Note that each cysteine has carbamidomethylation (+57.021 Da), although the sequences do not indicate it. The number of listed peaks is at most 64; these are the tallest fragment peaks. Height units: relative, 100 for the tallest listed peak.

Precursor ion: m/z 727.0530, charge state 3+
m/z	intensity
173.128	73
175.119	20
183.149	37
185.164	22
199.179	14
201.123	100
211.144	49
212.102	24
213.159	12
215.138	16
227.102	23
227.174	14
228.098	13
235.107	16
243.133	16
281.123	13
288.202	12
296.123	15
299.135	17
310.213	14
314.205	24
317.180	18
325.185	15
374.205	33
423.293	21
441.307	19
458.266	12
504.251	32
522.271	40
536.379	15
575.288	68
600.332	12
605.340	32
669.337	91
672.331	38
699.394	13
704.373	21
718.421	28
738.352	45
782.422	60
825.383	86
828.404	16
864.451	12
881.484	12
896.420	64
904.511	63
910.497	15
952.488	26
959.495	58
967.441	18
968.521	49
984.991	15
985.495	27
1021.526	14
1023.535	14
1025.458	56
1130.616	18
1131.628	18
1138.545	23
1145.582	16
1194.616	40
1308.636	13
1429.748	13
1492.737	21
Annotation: none made
First choice: no reliable match
Observed mass: 2178.137 Da

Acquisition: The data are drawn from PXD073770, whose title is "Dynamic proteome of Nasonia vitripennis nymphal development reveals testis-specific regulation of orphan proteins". Derived from Nasonia vitripennis. Peptides were produced with trypsin as the protease. Mass spectrometer used: Q Exactive HF.